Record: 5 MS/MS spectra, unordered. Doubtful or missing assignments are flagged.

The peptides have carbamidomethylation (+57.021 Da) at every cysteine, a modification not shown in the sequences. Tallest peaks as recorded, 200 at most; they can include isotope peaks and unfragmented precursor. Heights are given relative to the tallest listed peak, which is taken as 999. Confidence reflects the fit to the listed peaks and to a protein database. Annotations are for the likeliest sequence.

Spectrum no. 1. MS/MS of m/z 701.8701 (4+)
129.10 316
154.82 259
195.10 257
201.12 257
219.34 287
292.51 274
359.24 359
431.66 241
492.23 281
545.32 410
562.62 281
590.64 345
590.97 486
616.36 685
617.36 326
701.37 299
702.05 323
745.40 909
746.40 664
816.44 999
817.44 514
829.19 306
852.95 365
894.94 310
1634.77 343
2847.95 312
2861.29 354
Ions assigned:
m/z 816.44: y7+
m/z 745.40: y6+
m/z 616.36: y5+
m/z 746.40: y6+ M+1
m/z 817.44: y7+ M+1
m/z 545.32: y4+
m/z 359.24: y3+
m/z 617.36: y5+ M+1
m/z 201.12: a2+
Match: DLAKVQRAVCM(ox)LSNTTAIAEAWARL
Estimated probability: 60%

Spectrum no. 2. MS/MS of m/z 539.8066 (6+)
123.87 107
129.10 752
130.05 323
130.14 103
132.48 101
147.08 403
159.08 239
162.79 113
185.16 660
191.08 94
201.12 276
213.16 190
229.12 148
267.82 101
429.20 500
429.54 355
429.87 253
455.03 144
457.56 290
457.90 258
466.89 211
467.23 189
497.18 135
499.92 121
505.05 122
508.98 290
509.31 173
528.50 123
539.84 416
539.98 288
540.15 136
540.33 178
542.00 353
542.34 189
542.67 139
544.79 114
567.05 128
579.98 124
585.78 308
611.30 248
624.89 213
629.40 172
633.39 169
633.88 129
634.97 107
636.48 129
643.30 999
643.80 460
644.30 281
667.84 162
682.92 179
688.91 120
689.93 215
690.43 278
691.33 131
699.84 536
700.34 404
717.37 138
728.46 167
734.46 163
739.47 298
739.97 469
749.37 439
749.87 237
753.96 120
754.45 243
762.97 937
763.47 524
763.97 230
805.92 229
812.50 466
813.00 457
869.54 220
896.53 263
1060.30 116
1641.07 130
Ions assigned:
m/z 643.30: b11++
m/z 762.97: y14++
m/z 185.16: int IV-CO
m/z 699.84: b12++
m/z 763.47: y14++ M+1
m/z 429.20: b11+++
m/z 812.50: y15++
m/z 643.80: b11++ M+1
m/z 813.00: y15++ M+1
m/z 749.37: b13++
m/z 700.34: b12++ M+1
m/z 147.08: y1+
m/z 429.54: b11+++ M+1
m/z 542.00: y15+++
m/z 130.05: y1-NH3+
m/z 585.78: b10++
m/z 508.98: y14+++
m/z 644.30: b11++ M+2
m/z 201.12: int DI-CO
m/z 429.87: b11+++ M+2
m/z 754.45: y14-NH3++
m/z 159.08: a2+
m/z 749.87: b13++ M+1
m/z 763.97: y14++ M+2
m/z 805.92: b14++
m/z 466.89: b12+++
m/z 213.16: int IV
m/z 542.34: y15+++ M+1
m/z 467.23: b12+++ M+1
m/z 509.31: y14+++ M+1
m/z 629.40: y5+
m/z 728.46: y6+
m/z 734.46: y13++
m/z 229.12: int DI
m/z 542.67: y15+++ M+2
m/z 691.33: b12-NH3++
m/z 499.92: b13+++
m/z 753.96: y14-H2O++
Match: DAKM(ox)DKSQIHDIVLVGGSTRIPKVQKLLQ
Estimated probability: 90%
PTMs: oxidation on M4
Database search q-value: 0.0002

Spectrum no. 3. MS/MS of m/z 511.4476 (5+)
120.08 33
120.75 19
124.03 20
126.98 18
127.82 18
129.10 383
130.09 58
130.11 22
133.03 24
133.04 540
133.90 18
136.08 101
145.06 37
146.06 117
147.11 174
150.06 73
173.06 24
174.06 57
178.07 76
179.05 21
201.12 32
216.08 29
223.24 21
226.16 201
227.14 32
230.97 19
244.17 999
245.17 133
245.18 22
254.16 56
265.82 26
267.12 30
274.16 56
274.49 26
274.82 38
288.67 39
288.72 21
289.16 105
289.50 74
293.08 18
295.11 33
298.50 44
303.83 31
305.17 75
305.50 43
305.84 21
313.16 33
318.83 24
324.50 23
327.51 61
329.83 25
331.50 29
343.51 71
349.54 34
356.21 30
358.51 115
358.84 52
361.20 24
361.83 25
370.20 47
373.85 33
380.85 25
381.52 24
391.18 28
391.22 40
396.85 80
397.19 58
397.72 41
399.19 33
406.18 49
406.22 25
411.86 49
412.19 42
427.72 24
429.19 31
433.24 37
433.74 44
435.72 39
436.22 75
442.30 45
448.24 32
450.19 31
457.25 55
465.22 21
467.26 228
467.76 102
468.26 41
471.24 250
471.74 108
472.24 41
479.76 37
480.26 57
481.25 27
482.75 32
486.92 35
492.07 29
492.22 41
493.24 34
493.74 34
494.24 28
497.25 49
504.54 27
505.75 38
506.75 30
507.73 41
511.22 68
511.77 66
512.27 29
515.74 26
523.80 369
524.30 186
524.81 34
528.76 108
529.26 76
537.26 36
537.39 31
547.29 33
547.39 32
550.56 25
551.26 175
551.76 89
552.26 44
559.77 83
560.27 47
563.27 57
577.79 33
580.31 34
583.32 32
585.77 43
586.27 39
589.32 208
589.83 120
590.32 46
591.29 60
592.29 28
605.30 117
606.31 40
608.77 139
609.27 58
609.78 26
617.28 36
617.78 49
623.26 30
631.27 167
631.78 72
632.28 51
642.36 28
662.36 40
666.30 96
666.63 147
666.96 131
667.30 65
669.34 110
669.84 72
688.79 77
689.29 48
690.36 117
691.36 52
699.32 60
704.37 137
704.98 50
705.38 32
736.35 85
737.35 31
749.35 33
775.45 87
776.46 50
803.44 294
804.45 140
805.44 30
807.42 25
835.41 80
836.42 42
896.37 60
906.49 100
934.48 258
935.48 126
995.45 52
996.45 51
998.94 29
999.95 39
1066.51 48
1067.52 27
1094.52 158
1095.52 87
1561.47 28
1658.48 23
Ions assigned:
m/z 244.17: y2+
m/z 133.04: Imm-C(cam)
m/z 129.10: y1-H2O+
m/z 523.80: y9++
m/z 467.26: y8++
m/z 589.32: y10++
m/z 226.16: y2-H2O+
m/z 524.30: y9++ M+1
m/z 147.11: y1+
m/z 666.63: b16+++ M+1
m/z 608.77: b10++
m/z 245.17: y2+ M+1
m/z 666.96: b16+++ M+2
m/z 589.83: y10++ M+1
m/z 669.34: y11++
m/z 528.76: b9++
m/z 467.76: y8++ M+1
m/z 136.08: Imm-Y
m/z 666.30: b16+++
m/z 688.79: b11++
m/z 529.26: b9++ M+1
m/z 669.84: y11++ M+1
m/z 667.30: b16+++ M+3
m/z 609.27: b10++ M+1
m/z 130.09: y1-NH3+
m/z 563.27: b5+
m/z 406.18: b10+++
m/z 689.29: b11++ M+1
m/z 590.32: y10++ M+2
m/z 442.30: y4+
m/z 492.22: int YRGD
m/z 468.26: y8++ M+2
m/z 391.22: int PRH
m/z 524.81: y9++ M+2
m/z 493.74: b8++ M+1
m/z 349.54: y9+++
m/z 493.24: b8++
m/z 749.35: y12++
m/z 227.14: y2-NH3+
m/z 448.24: int PRHG
m/z 998.94: b16++
m/z 494.24: b8++ M+2
m/z 609.78: b10++ M+2
m/z 427.72: b7++
m/z 130.11: y1-H2O+ M+1
Match: DPRHGKYMACCMLYRGDVVPK
Estimated probability: 99%
PTMs: only the fixed ones
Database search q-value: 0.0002

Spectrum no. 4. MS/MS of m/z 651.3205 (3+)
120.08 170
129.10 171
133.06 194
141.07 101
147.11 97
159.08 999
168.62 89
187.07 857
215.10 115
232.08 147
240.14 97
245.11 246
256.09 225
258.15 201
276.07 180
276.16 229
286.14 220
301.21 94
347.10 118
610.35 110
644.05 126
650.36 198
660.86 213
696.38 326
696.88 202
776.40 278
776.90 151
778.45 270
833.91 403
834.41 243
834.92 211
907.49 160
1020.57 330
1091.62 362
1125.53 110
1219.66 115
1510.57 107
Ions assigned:
m/z 159.08: a2+
m/z 187.07: b2+
m/z 833.91: y14++
m/z 1091.62: y9+
m/z 1020.57: y8+
m/z 696.38: y12++
m/z 776.40: y13++
m/z 778.45: y6+
m/z 834.41: y14++ M+1
m/z 276.16: y2+
m/z 286.14: b3+
m/z 660.86: y11++
m/z 834.92: y14++ M+2
m/z 696.88: y12++ M+1
m/z 258.15: a3+
m/z 276.07: int DC
m/z 129.10: y1-H2O+
m/z 120.08: Imm-F
m/z 907.49: y7+
m/z 776.90: y13++ M+1
m/z 232.08: int CA
m/z 347.10: int DCA
m/z 215.10: int VD
m/z 1219.66: y10+
m/z 147.11: y1+
Match: DAVDCATQALEKFNIEK
Estimated probability: 99%
PTMs: only the fixed ones
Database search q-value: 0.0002

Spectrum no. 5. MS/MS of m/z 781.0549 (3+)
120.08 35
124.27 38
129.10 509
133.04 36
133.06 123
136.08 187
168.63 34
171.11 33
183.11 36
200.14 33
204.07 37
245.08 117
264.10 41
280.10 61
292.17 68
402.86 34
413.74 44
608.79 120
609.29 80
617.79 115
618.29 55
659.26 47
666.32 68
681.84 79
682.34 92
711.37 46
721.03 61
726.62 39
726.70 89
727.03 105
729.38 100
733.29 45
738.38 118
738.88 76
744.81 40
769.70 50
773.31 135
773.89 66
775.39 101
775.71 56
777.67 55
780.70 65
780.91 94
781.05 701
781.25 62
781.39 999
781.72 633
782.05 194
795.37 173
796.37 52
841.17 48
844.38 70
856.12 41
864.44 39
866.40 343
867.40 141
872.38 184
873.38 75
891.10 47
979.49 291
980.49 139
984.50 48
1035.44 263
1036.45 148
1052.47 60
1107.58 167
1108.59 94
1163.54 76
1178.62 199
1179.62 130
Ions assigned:
m/z 781.39: precursor+++ M+1
m/z 781.05: precursor+++
m/z 781.72: precursor+++ M+2
m/z 866.40: y7+
m/z 979.49: y8+
m/z 1035.44: b8+
m/z 1178.62: y10+
m/z 782.05: precursor+++ M+3
m/z 136.08: Imm-Y
m/z 872.38: b7+
m/z 795.37: y6+
m/z 1107.58: y9+
m/z 1036.45: b8+ M+1
m/z 867.40: y7+ M+1
m/z 980.49: y8+ M+1
m/z 773.31: b6+
m/z 1179.62: y10+ M+1
m/z 608.79: b10-H2O++
m/z 738.38: b12++
m/z 245.08: int ED
m/z 617.79: b10++
m/z 775.39: precursor-NH3+++
m/z 729.38: b12-H2O++
m/z 1108.59: y9+ M+1
m/z 682.34: b11++ M+1
m/z 609.29: b10-H2O++ M+1
m/z 681.84: b11++
m/z 738.88: b12++ M+1
m/z 1163.54: b9+
m/z 873.38: b7+ M+1
m/z 844.38: a7+
m/z 292.17: int YK
m/z 666.32: y5+
m/z 773.89: b13++
m/z 618.29: b10++ M+1
m/z 796.37: y6+ M+1
m/z 659.26: b5+
m/z 200.14: int KA
Match: (ac)-SEREDNVYKAKLAEQAERY
Estimated probability: 99%
PTMs: acetylation on the N-terminus
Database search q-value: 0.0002

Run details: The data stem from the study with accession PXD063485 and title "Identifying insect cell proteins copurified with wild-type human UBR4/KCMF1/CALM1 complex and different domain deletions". Organism of origin: Trichoplusia ni. Human UBR4/KCMF1/CALM1 E4 ubiquitin ligase complexes (wild type and deletions of the KCMF1 ZZ-DZB domain, the UBR4 BS2 domain or the UBR4 UBL domain) were purified from insect cells. LC-MS identified insect proteins that copurify with the complexes, looking for proteins lost on domain deletion. Digests with three proteases were used to map the native N-termini of the copurified proteins. Each run is a combined search result covering several complex variants. Complexes overexpressed in High Five cells, purified by HisTrap and size-exclusion chromatography; in-solution urea denaturation, DTT/IAA, digestion with trypsin, LysC or AspN (semi-specific N-terminal search); Orbitrap Exploris 480. Sample conditions: strain: High Five cells; material: purified recombinant human UBR4/KCMF1/CALM1 complex with copurified insect proteins; extract: HisTrap affinity and size-exclusion purification. Proteolytic enzyme: Asp-N. The instrument was Orbitrap Exploris 480, and the fragmentation method was HCD.